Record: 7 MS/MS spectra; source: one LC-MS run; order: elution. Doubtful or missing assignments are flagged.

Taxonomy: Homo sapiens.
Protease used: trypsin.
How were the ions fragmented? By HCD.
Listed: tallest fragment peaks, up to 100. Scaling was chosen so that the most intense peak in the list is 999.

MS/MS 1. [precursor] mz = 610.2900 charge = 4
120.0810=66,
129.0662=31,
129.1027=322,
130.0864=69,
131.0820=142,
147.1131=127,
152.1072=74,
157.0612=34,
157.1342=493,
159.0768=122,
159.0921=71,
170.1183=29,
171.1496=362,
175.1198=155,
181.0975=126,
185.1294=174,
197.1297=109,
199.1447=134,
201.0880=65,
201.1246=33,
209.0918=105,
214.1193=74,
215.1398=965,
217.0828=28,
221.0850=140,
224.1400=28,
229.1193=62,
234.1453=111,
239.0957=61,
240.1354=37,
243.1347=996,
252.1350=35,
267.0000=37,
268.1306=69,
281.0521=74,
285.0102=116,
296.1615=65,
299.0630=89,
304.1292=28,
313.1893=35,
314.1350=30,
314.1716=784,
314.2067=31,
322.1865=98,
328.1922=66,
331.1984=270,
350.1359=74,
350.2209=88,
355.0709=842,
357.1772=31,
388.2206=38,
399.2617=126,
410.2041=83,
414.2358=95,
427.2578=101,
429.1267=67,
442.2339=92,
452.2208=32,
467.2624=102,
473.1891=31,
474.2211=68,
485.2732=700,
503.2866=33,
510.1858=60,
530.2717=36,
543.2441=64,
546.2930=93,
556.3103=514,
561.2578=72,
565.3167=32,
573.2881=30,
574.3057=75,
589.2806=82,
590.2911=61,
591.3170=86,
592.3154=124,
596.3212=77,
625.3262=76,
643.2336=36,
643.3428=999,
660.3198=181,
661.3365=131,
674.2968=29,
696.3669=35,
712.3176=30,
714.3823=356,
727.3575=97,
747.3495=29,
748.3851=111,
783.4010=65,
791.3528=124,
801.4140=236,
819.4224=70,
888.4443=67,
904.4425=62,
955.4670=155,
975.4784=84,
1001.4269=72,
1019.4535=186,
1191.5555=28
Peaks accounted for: 129.1027 = y1-H2O; 130.0864 = y1-NH3; 131.0820 = internal SA-CO; 147.1131 = y1; 157.1342 = internal AI-CO; 159.0768 = internal SA; 185.1294 = internal AI; 201.0880 = internal EA; 215.1398 = a2; 217.0828 = internal TD; 234.1453 = y2; 243.1347 = b2; 296.1615 = b3-H2O; 313.1893 = y3-H2O; 314.1716 = b3; 331.1984 = y3; 357.1772 = internal ATPS; 399.2617 = a4; 414.2358 = y4-H2O; 427.2578 = b4; 473.1891 = internal IEDD; 474.2211 = internal KETD; 485.2732 = y5-H2O; 503.2866 = y5; 556.3103 = y6-H2O; 643.3428 = y7-H2O; 714.3823 = y8-H2O; 801.4140 = y9-H2O; 819.4224 = y9; 888.4443 = y10-H2O; 975.4784 = y11-H2O; 1191.5555 = y13-H2O
Candidate sequences: {"LEAIEDDSVKETDSSSASAATPSK": 0.90}

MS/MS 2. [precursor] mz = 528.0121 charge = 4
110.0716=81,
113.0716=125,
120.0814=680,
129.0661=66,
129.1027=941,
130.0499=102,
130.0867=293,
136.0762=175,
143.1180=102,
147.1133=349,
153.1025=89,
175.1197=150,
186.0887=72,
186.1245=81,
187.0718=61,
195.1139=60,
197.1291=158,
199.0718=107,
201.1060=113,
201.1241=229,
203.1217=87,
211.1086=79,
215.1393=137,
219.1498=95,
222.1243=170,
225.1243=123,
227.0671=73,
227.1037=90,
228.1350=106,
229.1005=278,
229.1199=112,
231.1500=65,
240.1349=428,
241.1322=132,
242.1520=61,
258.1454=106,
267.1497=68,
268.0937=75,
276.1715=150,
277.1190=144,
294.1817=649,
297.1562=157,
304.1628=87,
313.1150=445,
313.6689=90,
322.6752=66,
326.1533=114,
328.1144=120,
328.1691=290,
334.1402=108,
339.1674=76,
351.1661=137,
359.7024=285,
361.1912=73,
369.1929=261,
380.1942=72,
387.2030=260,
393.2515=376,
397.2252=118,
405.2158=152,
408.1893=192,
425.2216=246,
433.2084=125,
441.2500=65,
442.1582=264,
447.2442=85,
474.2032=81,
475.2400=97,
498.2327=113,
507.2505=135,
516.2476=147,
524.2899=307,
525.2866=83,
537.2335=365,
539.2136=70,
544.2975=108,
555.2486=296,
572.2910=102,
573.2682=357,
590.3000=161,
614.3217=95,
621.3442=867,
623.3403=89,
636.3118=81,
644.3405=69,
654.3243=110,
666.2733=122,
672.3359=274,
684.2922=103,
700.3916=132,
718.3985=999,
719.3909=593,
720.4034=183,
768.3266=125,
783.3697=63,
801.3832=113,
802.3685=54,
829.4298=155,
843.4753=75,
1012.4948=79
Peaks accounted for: 120.0814 = Imm-F; 129.1027 = y1-H2O; 130.0867 = y1-NH3; 147.1133 = y1; 197.1291 = y3++; 240.1349 = b2-H2O; 258.1454 = b2; 276.1715 = y2-H2O; 294.1817 = y2; 326.1533 = internal PPM; 328.1691 = internal PMV; 334.1402 = internal FEG; 359.7024 = y6++; 387.2030 = b3-H2O; 393.2515 = y3; 405.2158 = b3; 425.2216 = internal PPMV; 433.2084 = internal FEGV; 475.2400 = internal PMVF; 516.2476 = b4-H2O; 524.2899 = y4; 572.2910 = internal PPMVF; 573.2682 = b5-H2O; 621.3442 = y5; 672.3359 = b6-H2O; 718.3985 = y6; 801.3832 = b7-H2O; 802.3685 = b7-NH3; 829.4298 = y7-H2O
Candidate sequences: {"EKFEGVELNTDEPPMVFK": 0.90}

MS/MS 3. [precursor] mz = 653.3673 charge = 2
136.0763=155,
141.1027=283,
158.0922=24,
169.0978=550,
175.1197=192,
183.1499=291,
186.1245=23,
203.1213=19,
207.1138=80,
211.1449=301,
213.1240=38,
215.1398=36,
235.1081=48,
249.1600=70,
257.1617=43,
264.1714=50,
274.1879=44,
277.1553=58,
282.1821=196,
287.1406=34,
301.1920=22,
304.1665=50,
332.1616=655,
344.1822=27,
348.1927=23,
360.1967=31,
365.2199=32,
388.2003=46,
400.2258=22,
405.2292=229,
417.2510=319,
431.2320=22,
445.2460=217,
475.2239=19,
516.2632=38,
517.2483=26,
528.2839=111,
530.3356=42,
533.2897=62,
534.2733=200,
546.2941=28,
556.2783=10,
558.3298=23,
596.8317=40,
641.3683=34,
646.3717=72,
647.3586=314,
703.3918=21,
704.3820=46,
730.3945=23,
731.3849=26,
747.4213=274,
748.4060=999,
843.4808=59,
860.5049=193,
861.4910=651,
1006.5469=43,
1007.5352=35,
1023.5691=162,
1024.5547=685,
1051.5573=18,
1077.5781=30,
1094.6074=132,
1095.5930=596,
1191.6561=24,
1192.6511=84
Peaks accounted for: 136.0763 = Imm-Y; 141.1027 = internal PA-CO; 158.0922 = y1-NH3; 169.0978 = internal PA; 175.1197 = y1; 183.1499 = a2; 207.1138 = internal AY-CO; 211.1449 = b2; 215.1398 = internal LT; 235.1081 = internal AY; 249.1600 = internal YL-CO; 257.1617 = y2-NH3; 264.1714 = b3-H2O; 274.1879 = y2; 277.1553 = internal YL; 282.1821 = b3; 332.1616 = internal PAY; 344.1822 = internal TIQ(+0.98); 348.1927 = internal AYL; 388.2003 = y3-NH3; 405.2292 = y3; 417.2510 = a4; 445.2460 = b4; 475.2239 = internal TIQ(+0.98)M; 516.2632 = y4-H2O; 517.2483 = y4-NH3; 530.3356 = a5; 534.2733 = y4; 546.2941 = internal PAYLT; 558.3298 = b5; 596.8317 = y10++; 641.3683 = b6-H2O; 647.3586 = y5; 730.3945 = y6-H2O; 731.3849 = y6-NH3; 748.4060 = y6; 843.4808 = y7-H2O; 861.4910 = y7; 1006.5469 = y8-H2O; 1007.5352 = y8-NH3; 1024.5547 = y8; 1077.5781 = y9-H2O; 1095.5930 = y9; 1192.6511 = y10
Candidate sequences: {"LPAYLTIQ(+0.98)MVR": 0.99}

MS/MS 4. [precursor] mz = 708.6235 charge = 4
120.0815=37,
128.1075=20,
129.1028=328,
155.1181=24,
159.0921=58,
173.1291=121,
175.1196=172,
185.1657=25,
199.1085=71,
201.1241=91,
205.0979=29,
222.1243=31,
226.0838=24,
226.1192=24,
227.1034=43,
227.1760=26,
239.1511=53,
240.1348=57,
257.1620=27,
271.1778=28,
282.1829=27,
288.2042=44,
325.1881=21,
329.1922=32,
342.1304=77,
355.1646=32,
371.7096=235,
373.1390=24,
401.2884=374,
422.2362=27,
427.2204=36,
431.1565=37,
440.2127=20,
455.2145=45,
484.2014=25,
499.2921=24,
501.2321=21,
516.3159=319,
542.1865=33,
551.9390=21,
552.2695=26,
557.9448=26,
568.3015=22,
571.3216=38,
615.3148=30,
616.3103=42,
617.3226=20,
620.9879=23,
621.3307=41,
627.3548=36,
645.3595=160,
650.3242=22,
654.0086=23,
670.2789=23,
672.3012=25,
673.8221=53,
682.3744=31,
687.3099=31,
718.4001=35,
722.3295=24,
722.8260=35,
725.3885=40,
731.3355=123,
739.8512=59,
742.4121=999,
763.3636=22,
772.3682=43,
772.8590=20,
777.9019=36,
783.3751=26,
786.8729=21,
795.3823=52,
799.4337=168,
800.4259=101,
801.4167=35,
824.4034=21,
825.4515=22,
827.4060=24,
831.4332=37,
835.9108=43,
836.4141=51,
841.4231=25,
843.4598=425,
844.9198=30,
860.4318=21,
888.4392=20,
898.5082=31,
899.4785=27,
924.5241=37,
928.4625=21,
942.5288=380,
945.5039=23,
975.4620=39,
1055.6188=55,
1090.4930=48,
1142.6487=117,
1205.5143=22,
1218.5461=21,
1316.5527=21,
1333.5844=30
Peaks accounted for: 120.0815 = Imm-F; 159.0921 = Imm-W; 173.1291 = internal SI-CO; 175.1196 = y1; 199.1085 = internal TP; 201.1241 = internal SI; 227.1034 = internal PE; 227.1760 = internal IL; 239.1511 = b2-H2O; 240.1348 = b2-NH3; 257.1620 = b2; 271.1778 = y2-NH3; 288.2042 = y2; 342.1304 = internal PED; 355.1646 = b3-NH3; 371.7096 = y6++; 373.1390 = internal QDE; 401.2884 = y3; 422.2362 = y7++; 427.2204 = internal VTPE; 431.1565 = internal DEW; 455.2145 = internal PEDI; 484.2014 = b4-NH3; 499.2921 = y4-NH3; 501.2321 = b4; 516.3159 = y4; 568.3015 = internal PEDIL; 621.3307 = y16+++; 627.3548 = y5-H2O; 645.3595 = y5; 670.2789 = b5-NH3; 687.3099 = b5; 722.8260 = b11-H2O++; 725.3885 = y6-NH3; 742.4121 = y6; 783.3751 = b6-NH3; 786.8729 = b12-H2O++; 825.4515 = y7-H2O; 836.4141 = b13-H2O++; 843.4598 = y7; 924.5241 = y8-H2O; 942.5288 = y8; 1055.6188 = y9; 1142.6487 = y10
Candidate sequences: {"KQDEWIK(+42.01)FDDDKVSIVTPEDILR": 0.60, "KQDEWIKFDDDK(+42.01)VSIVTPEDILR": 0.30}

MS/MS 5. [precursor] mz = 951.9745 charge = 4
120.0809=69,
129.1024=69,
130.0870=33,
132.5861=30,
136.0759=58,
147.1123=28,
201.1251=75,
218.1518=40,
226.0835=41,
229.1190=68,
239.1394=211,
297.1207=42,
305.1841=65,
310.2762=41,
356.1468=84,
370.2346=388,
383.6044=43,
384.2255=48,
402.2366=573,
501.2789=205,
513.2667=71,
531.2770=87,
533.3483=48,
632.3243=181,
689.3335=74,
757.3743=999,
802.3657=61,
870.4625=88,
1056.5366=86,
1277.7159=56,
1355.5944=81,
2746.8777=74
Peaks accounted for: 129.1024 = y1-H2O; 130.0870 = y1-NH3; 147.1123 = y1; 201.1251 = y2-NH3; 218.1518 = y2; 305.1841 = y3; 356.1468 = internal PEE; 384.2255 = y4-H2O; 402.2366 = y4; 513.2667 = y5-H2O; 531.2770 = y5; 757.3743 = y7; 802.3657 = b8; 870.4625 = y8; 1056.5366 = y10
Candidate sequences: {"GGTLKDDDWGNIKIKNGMTLLMMGSADALPEEPSAK with an M+1 precursor": 0.85}

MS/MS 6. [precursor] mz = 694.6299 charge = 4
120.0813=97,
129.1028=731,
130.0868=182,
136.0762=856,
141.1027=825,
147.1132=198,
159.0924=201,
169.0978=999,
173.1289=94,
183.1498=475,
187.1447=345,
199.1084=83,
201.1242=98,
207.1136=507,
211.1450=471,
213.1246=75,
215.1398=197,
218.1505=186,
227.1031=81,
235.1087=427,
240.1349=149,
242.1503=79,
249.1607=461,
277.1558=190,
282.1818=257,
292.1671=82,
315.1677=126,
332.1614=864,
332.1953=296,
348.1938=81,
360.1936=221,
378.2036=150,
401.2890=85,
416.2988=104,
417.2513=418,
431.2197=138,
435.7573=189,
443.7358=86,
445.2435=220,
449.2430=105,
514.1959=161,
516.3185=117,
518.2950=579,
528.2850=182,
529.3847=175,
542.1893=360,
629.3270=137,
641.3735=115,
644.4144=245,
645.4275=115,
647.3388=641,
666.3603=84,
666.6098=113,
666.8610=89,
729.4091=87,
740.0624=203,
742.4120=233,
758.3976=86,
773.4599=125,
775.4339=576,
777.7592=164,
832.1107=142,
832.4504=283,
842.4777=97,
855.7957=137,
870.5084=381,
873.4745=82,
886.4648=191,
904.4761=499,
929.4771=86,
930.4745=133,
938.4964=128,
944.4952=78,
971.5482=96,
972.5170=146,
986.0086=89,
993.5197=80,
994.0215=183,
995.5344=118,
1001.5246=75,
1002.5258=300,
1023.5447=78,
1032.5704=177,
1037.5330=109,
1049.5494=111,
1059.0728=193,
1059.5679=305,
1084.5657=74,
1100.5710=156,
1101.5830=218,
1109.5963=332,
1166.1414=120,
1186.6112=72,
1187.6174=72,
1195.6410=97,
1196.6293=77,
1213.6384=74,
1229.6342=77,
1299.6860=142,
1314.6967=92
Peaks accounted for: 120.0813 = Imm-F; 129.1028 = y1-H2O; 130.0868 = y1-NH3; 136.0762 = Imm-Y; 141.1027 = internal PA-CO; 147.1132 = y1; 169.0978 = internal PA; 183.1498 = a2; 187.1447 = internal LT-CO; 201.1242 = y2-NH3; 207.1136 = internal AY-CO; 211.1450 = b2; 215.1398 = internal LT; 218.1505 = y2; 235.1087 = internal AY; 242.1503 = internal IQ; 249.1607 = internal YL-CO; 277.1558 = internal YL; 282.1818 = b3; 292.1671 = internal YK; 315.1677 = y3-NH3; 332.1614 = internal PAY; 332.1953 = y3; 348.1938 = internal AYL; 360.1936 = internal YLT-H2O; 378.2036 = internal YLT; 417.2513 = a4; 443.7358 = y8-H2O++; 445.2435 = b4; 449.2430 = internal AYLT; 518.2950 = y5; 629.3270 = y6-H2O; 641.3735 = b6-H2O; 647.3388 = y6; 666.3603 = y22++++; 666.6098 = y22++++ iso1; 666.8610 = y22++++ iso2; 740.0624 = y18+++; 775.4339 = y7; 777.7592 = y19+++; 832.1107 = y20+++; 832.4504 = y20+++ iso1; 855.7957 = y21+++; 886.4648 = y8-H2O; 904.4761 = y8; 938.4964 = y15++; 993.5197 = y16-H2O++; 994.0215 = y16-NH3++; 1002.5258 = y16++; 1032.5704 = y9; 1059.0728 = y17++; 1059.5679 = y17++ iso1; 1109.5963 = y18++; 1166.1414 = y19++; 1195.6410 = y10
Candidate sequences: {"LPAYLTIQMVRFFYKEKESVNAK": 0.99}

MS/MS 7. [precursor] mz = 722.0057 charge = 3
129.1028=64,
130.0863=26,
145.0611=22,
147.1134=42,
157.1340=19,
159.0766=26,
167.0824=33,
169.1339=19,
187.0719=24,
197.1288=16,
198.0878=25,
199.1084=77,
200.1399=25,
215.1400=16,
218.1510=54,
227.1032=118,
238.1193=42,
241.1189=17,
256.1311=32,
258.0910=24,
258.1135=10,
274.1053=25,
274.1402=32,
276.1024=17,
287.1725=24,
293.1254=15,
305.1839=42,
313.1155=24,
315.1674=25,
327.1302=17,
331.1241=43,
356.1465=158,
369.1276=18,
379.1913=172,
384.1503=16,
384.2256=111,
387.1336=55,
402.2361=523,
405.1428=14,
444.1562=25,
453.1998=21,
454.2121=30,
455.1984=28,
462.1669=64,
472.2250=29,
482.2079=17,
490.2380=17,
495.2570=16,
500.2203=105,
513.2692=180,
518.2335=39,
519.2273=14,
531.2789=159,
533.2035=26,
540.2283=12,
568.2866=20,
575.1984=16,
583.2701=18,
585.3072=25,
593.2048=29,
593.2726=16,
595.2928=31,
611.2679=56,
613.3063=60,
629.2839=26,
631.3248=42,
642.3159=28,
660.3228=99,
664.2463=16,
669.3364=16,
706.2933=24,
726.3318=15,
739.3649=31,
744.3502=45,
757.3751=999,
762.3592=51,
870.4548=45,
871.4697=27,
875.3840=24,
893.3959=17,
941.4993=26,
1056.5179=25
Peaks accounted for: 129.1028 = y1-H2O; 130.0863 = y1-NH3; 145.0611 = a2; 147.1134 = y1; 159.0766 = internal SA; 187.0719 = internal AD; 197.1288 = internal TL-H2O; 199.1084 = internal PE-CO; 200.1399 = y2-H2O; 215.1400 = internal TL; 218.1510 = y2; 227.1032 = internal PE; 238.1193 = internal PSA-H2O; 256.1311 = internal PSA; 274.1053 = internal SAD; 276.1024 = a3; 287.1725 = y3-H2O; 305.1839 = y3; 331.1241 = internal GSAD; 356.1465 = internal PEE; 379.1913 = y7++; 384.2256 = y4-H2O; 387.1336 = b4-H2O; 402.2361 = y4; 405.1428 = b4; 453.1998 = internal PEEP; 490.2380 = a5; 500.2203 = b5-H2O; 513.2692 = y5-H2O; 518.2335 = b5; 531.2789 = y5; 540.2283 = internal PEEPS; 611.2679 = internal PEEPSA; 613.3063 = b6-H2O; 642.3159 = y6-H2O; 660.3228 = y6; 739.3649 = y7-H2O; 744.3502 = b7-H2O; 757.3751 = y7; 762.3592 = b7; 870.4548 = y8; 875.3840 = b8-H2O; 893.3959 = b8; 941.4993 = y9; 1056.5179 = y10
Candidate sequences: {"N(+0.98)GMTLLMMGSADALPEEPSAK": 0.99}